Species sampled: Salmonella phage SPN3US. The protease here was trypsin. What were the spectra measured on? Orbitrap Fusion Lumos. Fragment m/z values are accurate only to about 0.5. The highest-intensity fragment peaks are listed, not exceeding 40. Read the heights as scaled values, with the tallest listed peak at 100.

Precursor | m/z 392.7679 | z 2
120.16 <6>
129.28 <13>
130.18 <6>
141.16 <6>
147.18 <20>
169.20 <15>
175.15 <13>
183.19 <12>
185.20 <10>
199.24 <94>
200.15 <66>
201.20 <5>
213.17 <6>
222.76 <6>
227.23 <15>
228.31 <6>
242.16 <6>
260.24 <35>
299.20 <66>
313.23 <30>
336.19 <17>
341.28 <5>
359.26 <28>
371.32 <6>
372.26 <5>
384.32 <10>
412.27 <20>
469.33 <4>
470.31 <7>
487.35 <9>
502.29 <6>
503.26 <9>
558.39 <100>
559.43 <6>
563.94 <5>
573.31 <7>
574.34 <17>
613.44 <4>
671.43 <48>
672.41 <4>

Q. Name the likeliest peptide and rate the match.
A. IIAQVLK [almost certain, 99%]

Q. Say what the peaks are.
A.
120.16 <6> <?>
129.28 <13> <?>
130.18 <6> <?>
141.16 <6> <?>
147.18 <20> <y1>
169.20 <15> <?>
175.15 <13> <?>
183.19 <12> <?>
185.20 <10> <?>
199.24 <94> <a2>
200.15 <66> <?>
201.20 <5> <?>
213.17 <6> <?>
222.76 <6> <?>
227.23 <15> <b2>
228.31 <6> <?>
242.16 <6> <y2-18>
260.24 <35> <y2>
299.20 <66> <?>
313.23 <30> <?>
336.19 <17> <y6(2+)>
341.28 <5> <y3-18>
359.26 <28> <y3>
371.32 <6> <?>
372.26 <5> <?>
384.32 <10> <?>
412.27 <20> <?>
469.33 <4> <y4-18>
470.31 <7> <y4-17>
487.35 <9> <y4>
502.29 <6> <?>
503.26 <9> <?>
558.39 <100> <y5>
559.43 <6> <y5 iso1>
563.94 <5> <?>
573.31 <7> <?>
574.34 <17> <?>
613.44 <4> <?>
671.43 <48> <y6>
672.41 <4> <y6 iso1>

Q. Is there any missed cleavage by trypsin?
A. Zero.

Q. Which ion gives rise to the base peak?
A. The peak at m/z 558.39 is y5: the last 5 residues (AQVLK), charge 1+.

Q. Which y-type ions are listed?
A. y1, y2, y3, y4, y5 and y6.

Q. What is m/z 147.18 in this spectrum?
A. For m/z 147.18, the assignment is y1: the last residue (K), charge 1+.